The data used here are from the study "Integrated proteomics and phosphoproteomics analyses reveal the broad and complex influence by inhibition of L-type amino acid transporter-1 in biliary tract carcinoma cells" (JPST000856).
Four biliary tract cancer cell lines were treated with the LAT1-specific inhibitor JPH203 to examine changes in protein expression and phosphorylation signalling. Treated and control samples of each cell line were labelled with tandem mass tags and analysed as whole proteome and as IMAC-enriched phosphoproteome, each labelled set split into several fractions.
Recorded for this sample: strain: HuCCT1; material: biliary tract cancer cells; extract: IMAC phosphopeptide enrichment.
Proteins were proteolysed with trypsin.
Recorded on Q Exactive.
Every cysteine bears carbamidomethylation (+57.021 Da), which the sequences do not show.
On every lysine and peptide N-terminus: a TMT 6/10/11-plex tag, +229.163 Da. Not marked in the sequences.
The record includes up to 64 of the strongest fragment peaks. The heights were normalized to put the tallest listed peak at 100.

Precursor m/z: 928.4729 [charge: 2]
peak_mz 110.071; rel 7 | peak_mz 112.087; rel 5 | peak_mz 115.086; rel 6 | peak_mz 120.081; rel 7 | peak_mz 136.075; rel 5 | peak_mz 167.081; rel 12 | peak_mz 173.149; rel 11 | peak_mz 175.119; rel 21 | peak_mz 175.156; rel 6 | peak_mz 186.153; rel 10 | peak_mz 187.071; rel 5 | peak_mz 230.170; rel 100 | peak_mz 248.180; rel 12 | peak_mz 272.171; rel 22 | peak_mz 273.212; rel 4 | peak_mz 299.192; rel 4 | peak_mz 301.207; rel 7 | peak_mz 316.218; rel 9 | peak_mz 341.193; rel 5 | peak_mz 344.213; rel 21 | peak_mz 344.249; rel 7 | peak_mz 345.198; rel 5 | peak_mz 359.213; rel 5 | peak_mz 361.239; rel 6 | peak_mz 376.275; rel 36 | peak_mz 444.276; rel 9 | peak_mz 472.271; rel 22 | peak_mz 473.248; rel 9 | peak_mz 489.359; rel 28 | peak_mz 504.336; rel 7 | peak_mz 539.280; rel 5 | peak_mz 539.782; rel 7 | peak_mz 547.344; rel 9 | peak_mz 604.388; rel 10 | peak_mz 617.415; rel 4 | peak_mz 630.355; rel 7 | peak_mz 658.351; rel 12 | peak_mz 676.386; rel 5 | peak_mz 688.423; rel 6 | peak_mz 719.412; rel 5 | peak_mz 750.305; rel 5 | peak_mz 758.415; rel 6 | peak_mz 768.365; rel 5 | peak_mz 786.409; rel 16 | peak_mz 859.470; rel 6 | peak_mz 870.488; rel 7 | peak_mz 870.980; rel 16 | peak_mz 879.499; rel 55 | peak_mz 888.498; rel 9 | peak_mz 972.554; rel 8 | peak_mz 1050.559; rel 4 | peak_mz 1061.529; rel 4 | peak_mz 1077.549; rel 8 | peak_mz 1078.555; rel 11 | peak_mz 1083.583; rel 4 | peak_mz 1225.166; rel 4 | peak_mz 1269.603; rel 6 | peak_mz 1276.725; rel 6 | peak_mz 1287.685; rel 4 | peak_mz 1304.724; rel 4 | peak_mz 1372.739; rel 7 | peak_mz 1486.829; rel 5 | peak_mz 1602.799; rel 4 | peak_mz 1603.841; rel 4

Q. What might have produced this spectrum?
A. NQWQLS[Phospho]ADDLK
Estimated probability: 0.99

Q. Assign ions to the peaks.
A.
| m/z | ion |
|---|---|
| 376.28 | y1 |
| 489.36 | y2 |
| 604.39 | y3 |
| 719.41 | y4 |
| 344.21 | b1 |
| 472.27 | b2 |
| 658.35 | b3 |
| 786.41 | b4 |
| 859.47 | y6-H3PO4 |
| 972.55 | y7-H3PO4 |
| 1269.60 | b9-H3PO4 |
| 316.22 | a1 |
| 444.28 | a2 |
| 630.36 | a3 |
| 758.42 | a4 |
| 230.17 | whole tag |

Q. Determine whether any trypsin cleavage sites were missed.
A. None.

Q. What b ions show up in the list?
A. b1, b2, b3 and b4.